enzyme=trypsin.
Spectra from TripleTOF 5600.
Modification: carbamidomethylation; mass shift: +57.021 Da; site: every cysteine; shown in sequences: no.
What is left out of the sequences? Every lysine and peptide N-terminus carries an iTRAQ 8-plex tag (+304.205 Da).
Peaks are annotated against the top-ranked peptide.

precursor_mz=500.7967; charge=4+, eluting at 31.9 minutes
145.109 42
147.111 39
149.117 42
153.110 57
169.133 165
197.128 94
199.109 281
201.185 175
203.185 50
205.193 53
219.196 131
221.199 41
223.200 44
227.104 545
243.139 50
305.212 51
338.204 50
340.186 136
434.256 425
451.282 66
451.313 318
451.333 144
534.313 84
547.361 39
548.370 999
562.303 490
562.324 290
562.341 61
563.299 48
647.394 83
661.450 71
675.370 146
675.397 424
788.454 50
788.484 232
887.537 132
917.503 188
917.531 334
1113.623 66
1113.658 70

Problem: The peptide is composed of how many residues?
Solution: The peptide has 12 residues.

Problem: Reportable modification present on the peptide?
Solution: Modifications to report: none.

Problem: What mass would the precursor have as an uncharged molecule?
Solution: 1999.158 Da; that is (m/z − 1.00728) times 4.

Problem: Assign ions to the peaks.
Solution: 451.313 y(1); 548.370 y(2); 661.450 y(3); 887.537 y(5); 434.256 b(1); 562.324 b(2); 675.397 b(3); 788.484 b(4); 917.531 b(5); 1113.658 b(7); 534.313 a(2); 647.394 a(3); 169.133 PV-CO internal; 197.128 PV internal; 199.109 EP-CO internal; 227.104 EP internal; 340.186 LEP internal; 305.212 intact tag

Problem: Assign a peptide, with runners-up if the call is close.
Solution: EQLLEPVPELPK (near certain)

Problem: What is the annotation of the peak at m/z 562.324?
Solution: m/z 562.324 is b(2): the first 2 residues (EQ), charge 1+.